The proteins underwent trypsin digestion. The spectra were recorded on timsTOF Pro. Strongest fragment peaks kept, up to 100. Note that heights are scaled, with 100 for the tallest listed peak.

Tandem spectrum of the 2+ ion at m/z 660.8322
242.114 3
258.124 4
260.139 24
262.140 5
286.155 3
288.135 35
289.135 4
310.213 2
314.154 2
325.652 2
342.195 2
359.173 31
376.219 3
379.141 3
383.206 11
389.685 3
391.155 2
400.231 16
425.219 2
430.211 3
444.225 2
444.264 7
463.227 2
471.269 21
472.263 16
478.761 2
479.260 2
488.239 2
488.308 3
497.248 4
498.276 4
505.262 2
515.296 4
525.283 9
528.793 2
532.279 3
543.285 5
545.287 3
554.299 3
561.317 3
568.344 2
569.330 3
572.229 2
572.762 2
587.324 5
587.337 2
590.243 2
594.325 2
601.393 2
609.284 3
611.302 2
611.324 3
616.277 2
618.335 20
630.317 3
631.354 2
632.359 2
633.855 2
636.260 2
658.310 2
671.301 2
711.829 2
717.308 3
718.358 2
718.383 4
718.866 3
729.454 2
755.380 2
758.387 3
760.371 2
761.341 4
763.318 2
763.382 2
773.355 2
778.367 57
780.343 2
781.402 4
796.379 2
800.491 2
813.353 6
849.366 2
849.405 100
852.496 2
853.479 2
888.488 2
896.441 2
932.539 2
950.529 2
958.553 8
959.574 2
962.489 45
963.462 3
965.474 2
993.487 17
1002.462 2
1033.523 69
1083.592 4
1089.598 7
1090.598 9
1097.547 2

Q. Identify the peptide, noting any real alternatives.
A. TWAIAC[Carbamidomethyl]FAPQR
Confidence in the match: 0.99

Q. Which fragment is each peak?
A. 258.124 internal WA | 260.139 a2 | 286.155 y2-NH3 | 288.135 b2 | 359.173 b3 | 379.141 internal AC[Carbamidomethyl]F | 383.206 y3-NH3 | 389.685 y6^2 | 400.231 y3 | 444.225 internal FAPQ | 444.264 a4 | 471.269 y4 | 472.263 b4 | 515.296 a5 | 525.283 b5-H2O | 543.285 b5 | 618.335 y5 | 761.341 y6-NH3 | 778.367 y6 | 849.405 y7 | 962.489 y8 | 1033.523 y9